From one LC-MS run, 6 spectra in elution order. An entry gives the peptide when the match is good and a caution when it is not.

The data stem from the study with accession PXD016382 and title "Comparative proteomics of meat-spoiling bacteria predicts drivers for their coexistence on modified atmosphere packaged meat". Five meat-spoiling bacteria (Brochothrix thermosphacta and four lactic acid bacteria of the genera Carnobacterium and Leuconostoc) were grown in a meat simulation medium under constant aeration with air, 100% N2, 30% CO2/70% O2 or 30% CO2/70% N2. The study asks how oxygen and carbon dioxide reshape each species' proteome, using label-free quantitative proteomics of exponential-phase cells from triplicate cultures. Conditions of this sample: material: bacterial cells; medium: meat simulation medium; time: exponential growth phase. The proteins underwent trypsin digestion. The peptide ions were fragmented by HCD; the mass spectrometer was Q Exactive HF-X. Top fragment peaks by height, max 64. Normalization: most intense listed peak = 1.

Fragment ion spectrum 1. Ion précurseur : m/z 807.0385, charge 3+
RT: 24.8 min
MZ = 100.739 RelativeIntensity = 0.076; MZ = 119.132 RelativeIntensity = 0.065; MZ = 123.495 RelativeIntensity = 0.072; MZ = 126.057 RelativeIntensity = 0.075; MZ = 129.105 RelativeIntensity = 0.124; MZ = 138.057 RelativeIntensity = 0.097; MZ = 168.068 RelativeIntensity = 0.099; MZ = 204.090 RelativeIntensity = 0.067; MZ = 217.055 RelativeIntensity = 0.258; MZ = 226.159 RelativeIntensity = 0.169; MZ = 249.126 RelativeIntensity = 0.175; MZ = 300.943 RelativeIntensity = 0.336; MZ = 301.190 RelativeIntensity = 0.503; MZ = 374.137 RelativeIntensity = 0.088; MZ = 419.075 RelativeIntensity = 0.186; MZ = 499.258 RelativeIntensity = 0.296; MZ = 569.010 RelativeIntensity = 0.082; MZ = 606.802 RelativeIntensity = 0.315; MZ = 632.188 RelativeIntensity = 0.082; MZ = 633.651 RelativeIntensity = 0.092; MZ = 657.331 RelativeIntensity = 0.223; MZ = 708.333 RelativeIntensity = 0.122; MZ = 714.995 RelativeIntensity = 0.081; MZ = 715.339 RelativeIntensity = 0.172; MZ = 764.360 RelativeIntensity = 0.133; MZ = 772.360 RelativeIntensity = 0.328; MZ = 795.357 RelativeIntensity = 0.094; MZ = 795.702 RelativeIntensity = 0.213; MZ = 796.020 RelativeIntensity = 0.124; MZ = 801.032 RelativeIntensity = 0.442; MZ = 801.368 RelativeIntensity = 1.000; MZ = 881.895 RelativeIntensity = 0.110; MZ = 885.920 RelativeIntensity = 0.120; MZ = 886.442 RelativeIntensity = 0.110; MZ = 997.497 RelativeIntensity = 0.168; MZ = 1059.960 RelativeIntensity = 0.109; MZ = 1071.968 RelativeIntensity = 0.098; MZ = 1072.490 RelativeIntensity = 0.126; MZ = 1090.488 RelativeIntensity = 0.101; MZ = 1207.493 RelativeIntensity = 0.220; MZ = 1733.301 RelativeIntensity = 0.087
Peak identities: 801.368 is p-NH3^3; 301.190 is y(3); 801.032 is p-H2O^3; 772.360 is y(8); 606.802 is y(12)^2; 499.258 is y(10)^2; 657.331 is y(7); 1207.493 is b(10); 249.126 is a(2); 226.159 is y(2)-H2O; 997.497 is y(10); 129.105 is y(1)-H2O; 885.920 is y(17)^2; 881.895 is b(15)^2; 1059.960 is b(19)^2; 1071.968 is y(20)^2; 374.137 is b(3)-H2O; 714.995 is y(20)^3
Possible identities: {"EFDEQNNKSDSQPKN(deam)GPSDGPK": "90%"}
Cleavages seen: 7 of 21
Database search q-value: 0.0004

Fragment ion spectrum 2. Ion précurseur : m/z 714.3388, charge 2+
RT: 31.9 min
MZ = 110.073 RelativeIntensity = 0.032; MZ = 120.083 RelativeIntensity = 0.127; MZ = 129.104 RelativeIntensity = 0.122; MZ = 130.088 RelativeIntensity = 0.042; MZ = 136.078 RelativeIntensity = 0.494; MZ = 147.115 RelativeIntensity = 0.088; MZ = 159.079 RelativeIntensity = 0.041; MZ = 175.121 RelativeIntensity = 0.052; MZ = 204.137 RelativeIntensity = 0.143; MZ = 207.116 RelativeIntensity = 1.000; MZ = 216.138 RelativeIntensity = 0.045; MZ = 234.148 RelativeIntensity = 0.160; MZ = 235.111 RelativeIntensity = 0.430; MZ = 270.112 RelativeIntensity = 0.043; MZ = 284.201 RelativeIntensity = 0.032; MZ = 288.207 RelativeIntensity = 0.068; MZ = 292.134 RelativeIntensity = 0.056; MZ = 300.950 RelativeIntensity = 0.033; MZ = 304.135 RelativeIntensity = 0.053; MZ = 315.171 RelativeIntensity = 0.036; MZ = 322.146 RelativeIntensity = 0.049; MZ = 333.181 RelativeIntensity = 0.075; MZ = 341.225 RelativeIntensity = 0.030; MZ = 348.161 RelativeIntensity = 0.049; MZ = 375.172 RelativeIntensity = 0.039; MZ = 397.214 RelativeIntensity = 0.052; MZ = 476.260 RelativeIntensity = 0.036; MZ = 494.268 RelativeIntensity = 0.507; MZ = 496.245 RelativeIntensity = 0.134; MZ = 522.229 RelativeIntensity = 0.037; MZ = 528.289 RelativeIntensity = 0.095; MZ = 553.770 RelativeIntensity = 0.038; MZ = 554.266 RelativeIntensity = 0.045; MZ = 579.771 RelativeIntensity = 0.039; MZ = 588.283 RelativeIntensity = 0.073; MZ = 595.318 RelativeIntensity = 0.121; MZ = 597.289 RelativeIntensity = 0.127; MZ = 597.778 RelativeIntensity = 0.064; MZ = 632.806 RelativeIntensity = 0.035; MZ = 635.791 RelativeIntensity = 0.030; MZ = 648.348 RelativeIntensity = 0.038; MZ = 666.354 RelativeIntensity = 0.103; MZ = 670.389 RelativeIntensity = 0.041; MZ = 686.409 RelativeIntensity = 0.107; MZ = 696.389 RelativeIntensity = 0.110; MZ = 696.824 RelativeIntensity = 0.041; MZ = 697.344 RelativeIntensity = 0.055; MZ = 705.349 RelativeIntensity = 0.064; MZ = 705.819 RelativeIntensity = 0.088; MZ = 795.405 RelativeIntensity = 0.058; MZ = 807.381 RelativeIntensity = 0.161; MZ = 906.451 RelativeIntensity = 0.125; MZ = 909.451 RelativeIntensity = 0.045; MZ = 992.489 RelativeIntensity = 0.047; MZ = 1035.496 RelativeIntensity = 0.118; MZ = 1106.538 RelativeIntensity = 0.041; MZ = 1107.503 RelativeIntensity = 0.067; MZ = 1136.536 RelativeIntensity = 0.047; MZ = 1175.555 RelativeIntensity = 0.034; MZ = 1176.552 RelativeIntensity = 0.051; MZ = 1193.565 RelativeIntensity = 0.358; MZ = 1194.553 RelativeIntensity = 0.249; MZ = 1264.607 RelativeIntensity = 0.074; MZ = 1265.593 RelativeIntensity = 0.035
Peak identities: 207.116 is a(2); 494.268 is y(4); 136.078 is immonium Y; 235.111 is b(2); 1193.565 is y(11); 234.148 is y(2); 120.083 is immonium F; 597.289 is y(11)^2; 129.104 is y(1)-H2O; 595.318 is y(5); 666.354 is y(6); 705.819 is p-NH3^2; 147.115 is y(1); 588.283 is y(11)-H2O^2; 795.405 is y(7); 304.135 is b(3)-H2O; 397.214 is y(3); 348.161 is internal PYS; 322.146 is b(3); 992.489 is y(9); 909.451 is y(8); 216.138 is y(2)-H2O; 130.088 is y(1)-NH3; 1106.538 is y(10); 553.770 is y(10)^2; 648.348 is y(6)-H2O; 476.260 is y(4)-H2O; 1175.555 is y(11)-H2O
Possible identities: {"SFSNT(-h2o)NEATPYSK": "90%"}
Cleavages seen: 11 of 12

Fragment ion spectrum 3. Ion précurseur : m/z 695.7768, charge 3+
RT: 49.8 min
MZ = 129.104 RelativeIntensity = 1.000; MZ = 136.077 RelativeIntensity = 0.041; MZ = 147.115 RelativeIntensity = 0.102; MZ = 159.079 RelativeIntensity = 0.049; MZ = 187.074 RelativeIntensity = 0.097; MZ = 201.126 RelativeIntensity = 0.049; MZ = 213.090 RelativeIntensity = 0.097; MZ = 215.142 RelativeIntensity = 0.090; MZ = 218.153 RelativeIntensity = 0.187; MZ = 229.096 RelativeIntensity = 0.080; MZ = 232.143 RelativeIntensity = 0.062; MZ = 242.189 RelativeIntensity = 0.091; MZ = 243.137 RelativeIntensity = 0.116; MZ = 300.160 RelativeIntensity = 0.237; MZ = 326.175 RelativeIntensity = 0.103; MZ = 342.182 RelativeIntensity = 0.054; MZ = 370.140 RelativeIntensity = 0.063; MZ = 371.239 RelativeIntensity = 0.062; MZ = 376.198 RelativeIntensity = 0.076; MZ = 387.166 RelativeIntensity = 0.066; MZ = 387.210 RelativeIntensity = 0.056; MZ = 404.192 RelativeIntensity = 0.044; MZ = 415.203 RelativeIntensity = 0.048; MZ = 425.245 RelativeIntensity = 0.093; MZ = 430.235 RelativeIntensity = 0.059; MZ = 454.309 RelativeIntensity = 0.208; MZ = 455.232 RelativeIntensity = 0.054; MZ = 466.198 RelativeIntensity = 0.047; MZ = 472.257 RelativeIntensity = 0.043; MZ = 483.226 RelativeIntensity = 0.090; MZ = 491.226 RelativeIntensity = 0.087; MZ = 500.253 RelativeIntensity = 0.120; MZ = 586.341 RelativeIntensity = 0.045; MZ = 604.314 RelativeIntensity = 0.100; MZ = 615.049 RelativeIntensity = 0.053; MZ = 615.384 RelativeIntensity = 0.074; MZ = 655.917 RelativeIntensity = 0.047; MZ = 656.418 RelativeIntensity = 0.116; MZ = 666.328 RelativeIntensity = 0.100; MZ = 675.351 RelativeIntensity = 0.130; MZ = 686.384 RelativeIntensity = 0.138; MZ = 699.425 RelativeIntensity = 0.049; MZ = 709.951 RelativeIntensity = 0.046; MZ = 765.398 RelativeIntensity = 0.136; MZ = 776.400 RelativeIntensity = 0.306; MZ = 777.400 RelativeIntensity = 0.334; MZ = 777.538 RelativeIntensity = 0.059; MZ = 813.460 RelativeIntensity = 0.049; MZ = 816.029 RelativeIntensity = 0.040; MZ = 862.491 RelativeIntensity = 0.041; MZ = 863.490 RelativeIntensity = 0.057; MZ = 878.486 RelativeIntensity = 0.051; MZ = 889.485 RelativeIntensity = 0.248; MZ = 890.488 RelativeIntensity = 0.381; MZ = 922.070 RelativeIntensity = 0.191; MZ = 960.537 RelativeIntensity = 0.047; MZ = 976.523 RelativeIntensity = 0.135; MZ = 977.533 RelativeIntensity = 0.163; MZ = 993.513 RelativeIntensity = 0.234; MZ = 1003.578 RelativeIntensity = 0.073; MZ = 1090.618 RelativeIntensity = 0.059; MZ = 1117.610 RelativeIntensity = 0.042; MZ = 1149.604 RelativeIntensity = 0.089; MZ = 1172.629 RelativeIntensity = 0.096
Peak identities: 129.104 is y(1)-H2O; 454.309 is y(4); 922.070 is y(18)^2; 147.115 is y(1); 242.189 is b(2); 615.384 is y(18)^3+i; 777.538 is y(7); 615.049 is y(18)^3; 709.951 is y(14)^2; 816.029 is y(16)^2
Possible identities: {"IKPDIVVNATGAKPLLPPIK isolated at M+1": "80%"}

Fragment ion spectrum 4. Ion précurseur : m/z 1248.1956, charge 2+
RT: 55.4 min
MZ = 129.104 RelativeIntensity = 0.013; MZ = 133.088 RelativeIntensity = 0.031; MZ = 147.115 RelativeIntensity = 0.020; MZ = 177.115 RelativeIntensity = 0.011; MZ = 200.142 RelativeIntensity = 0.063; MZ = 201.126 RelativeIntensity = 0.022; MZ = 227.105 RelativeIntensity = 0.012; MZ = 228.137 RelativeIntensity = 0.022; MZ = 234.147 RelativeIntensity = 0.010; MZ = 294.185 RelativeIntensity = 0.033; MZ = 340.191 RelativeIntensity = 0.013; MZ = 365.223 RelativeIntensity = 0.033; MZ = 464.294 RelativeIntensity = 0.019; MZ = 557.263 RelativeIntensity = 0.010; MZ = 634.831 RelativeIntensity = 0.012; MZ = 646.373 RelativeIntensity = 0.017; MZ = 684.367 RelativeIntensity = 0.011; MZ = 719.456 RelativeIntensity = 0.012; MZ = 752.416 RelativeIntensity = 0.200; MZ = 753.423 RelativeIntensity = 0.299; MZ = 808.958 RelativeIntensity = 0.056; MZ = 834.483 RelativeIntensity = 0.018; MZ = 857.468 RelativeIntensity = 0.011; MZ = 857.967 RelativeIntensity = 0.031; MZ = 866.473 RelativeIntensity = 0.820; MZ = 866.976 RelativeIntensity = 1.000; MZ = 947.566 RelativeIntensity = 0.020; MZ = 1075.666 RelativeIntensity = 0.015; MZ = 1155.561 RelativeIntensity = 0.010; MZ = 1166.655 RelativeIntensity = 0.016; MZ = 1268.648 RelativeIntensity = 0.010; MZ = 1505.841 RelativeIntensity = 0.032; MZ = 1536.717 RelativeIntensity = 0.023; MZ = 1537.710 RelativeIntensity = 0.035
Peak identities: 753.423 is y(13)^2; 1505.841 is y(13); 147.115 is y(1); 1166.655 is y(10); 129.104 is y(1)-H2O; 234.147 is y(2)
Possible identities: {"VIAEYGKN(deam)IPEIFQTTIDKVSK isolated at M+1": "45%", "VIAEYGKNIPEIFQTTIDKVSK isolated at M+2": "15%"}
Deamidation and a 13C precursor both add about 1 Da.

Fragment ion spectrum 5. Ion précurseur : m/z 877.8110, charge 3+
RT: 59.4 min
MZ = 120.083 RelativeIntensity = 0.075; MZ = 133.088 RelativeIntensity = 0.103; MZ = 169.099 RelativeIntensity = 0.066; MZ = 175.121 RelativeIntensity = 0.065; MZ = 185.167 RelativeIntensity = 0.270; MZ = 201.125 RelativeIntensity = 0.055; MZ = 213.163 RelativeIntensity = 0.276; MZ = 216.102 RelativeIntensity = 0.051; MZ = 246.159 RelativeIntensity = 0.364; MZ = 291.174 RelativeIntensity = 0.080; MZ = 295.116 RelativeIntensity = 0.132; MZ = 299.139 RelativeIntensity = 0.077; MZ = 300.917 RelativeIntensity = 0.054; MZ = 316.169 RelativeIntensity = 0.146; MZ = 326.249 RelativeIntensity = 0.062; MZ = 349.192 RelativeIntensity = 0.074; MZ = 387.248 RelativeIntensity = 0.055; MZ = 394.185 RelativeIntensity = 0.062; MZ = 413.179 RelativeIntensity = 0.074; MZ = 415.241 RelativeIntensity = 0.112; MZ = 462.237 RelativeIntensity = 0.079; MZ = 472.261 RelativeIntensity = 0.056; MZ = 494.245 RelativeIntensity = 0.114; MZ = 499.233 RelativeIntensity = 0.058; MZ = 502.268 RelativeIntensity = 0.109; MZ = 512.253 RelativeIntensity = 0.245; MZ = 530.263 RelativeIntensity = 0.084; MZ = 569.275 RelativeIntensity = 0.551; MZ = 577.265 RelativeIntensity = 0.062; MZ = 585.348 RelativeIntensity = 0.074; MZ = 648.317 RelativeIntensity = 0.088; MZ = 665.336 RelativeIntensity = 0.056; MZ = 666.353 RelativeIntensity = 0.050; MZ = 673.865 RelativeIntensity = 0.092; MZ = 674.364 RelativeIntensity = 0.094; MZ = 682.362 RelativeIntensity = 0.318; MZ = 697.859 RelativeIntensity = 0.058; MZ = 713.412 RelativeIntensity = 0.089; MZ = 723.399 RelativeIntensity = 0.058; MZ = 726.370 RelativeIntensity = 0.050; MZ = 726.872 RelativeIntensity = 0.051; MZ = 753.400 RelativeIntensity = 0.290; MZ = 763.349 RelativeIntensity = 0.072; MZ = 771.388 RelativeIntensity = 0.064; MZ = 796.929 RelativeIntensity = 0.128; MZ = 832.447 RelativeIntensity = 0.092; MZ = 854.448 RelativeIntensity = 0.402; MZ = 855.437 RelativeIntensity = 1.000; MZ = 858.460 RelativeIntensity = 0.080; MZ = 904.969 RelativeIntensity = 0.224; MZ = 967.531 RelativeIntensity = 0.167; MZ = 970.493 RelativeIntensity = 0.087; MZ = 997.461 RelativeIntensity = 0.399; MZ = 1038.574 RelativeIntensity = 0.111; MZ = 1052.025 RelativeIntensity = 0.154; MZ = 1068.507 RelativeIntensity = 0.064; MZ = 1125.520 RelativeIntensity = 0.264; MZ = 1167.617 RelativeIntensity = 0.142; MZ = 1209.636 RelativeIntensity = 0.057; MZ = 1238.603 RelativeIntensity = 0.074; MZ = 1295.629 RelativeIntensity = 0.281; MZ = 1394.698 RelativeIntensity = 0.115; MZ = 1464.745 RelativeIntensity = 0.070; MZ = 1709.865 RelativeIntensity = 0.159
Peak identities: 569.275 is y(5); 854.448 is y(8); 682.362 is y(6); 753.400 is y(7); 213.163 is b(2); 185.167 is a(2); 512.253 is y(4); 967.531 is y(9); 1167.617 is y(11); 796.929 is b(15)^2; 494.245 is y(4)-H2O; 1038.574 is y(10); 674.364 is b(13)-NH3^2; 832.447 is b(16)^2; 673.865 is b(13)-H2O^2; 349.192 is y(3); 175.121 is y(1); 326.249 is b(3); 723.399 is b(14)-H2O^2; 1209.636 is y(23)^2; 665.336 is y(6)-NH3
Possible identities: {"LVLTTNNGHIAETVEALTALGYSSR isolated at M+1": "99%"}
Cleavages seen: 12 of 24
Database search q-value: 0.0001

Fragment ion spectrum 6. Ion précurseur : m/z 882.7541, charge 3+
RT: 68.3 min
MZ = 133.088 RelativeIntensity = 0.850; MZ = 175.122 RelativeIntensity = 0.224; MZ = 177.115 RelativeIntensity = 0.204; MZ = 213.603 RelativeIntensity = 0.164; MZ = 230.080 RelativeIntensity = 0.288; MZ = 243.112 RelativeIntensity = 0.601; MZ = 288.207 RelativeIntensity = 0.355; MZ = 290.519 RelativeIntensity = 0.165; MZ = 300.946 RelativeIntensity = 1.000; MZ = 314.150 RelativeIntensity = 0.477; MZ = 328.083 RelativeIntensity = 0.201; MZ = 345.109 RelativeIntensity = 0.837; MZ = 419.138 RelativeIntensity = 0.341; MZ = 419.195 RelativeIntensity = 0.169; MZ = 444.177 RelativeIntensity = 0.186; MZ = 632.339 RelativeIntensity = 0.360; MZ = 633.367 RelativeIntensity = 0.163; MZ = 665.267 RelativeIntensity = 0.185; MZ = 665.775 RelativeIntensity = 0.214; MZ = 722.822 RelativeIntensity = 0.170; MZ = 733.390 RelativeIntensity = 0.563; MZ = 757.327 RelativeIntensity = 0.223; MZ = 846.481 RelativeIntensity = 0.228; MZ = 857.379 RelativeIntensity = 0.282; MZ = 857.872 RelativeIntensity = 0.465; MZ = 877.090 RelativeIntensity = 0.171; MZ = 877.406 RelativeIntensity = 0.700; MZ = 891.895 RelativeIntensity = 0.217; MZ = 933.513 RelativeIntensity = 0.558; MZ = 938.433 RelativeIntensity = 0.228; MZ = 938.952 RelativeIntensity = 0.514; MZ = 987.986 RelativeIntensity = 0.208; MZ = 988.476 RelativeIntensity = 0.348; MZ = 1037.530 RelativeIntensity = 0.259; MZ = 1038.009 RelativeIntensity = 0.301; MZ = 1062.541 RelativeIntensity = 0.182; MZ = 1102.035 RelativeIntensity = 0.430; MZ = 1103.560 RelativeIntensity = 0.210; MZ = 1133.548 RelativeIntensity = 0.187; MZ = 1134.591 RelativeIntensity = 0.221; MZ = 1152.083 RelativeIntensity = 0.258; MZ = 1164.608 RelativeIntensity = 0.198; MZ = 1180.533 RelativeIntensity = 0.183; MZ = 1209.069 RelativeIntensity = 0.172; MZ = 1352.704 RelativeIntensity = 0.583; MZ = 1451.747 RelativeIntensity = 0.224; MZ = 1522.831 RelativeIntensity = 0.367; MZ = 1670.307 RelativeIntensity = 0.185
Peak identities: 345.109 is b(3); 733.390 is y(6); 933.513 is y(8); 1102.035 is y(19)^2; 632.339 is y(5); 288.207 is y(2); 230.080 is b(2); 1037.530 is y(18)^2; 938.433 is y(16)^2; 846.481 is y(7); 175.122 is y(1); 987.986 is y(17)^2; 328.083 is b(3)-NH3; 444.177 is b(4); 1062.541 is y(9); 1209.069 is y(21)^2; 877.090 is p-NH3^3
Possible identities: {"DNDVEVVYLEDLAAESLTSQELR and a calcium ion in place of two protons (+37.947 Da), position not fixed by the fragments": "90%"}